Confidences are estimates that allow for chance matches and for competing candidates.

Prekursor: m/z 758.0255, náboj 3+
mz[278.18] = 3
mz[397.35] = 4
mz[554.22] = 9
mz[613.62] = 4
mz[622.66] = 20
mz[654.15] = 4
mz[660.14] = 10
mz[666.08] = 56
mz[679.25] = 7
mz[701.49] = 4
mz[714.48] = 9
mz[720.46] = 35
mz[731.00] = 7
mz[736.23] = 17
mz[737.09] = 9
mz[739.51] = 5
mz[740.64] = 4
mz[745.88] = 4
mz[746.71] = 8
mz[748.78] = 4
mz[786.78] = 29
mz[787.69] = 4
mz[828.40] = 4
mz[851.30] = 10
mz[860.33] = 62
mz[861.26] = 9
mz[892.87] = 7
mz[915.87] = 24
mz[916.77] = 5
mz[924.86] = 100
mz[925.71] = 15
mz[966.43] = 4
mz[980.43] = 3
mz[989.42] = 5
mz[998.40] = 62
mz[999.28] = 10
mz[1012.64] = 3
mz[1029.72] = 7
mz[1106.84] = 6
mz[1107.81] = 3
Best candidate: GGYFEM[+15.9949]TNIHPQTVEELYK
Posterior probability: 99%
Alternatives: none close
Modified residues: oxidation on M6 | Calculated monoisotopic mass: 2271.0518 Da | Precursor mass error: +1.3 ppm | Explained intensity: 82% | Bond coverage: 10 of 18 | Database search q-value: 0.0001 | Precursor neutral mass: 2271.055 Da | Residues the ladder does not order: P11-K19
Assignments:
mz,ion
278.18,b3
554.22,y9++
613.62,y10-H2O++
622.66,y10++
660.14,y16-H2O+++
666.08,y16+++
679.25,y11++
701.49,b6
714.48,y17-H2O+++
720.46,y17+++
736.23,y12++
739.51,y18+++
786.78,y13++
851.30,y14-H2O++
860.33,y14++
915.87,y15-H2O++
924.86,y15++
998.40,y16++
1012.64,b9-NH3
1029.72,b9
1106.84,y9
1107.81,y9 iso1

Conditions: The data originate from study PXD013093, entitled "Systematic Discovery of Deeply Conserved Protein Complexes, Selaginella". This one is from Selaginella moellendorffii. Sample conditions: run type: fraction series; material: green tissue; extract: native protein extract, size exclusion chromatography; fraction: SEC fraction 26. The protein sample was treated with trypsin for digestion. The experiment used Orbitrap Fusion Lumos as its mass spectrometer. Fragment masses are of low resolution, good to about 0.5 m/z.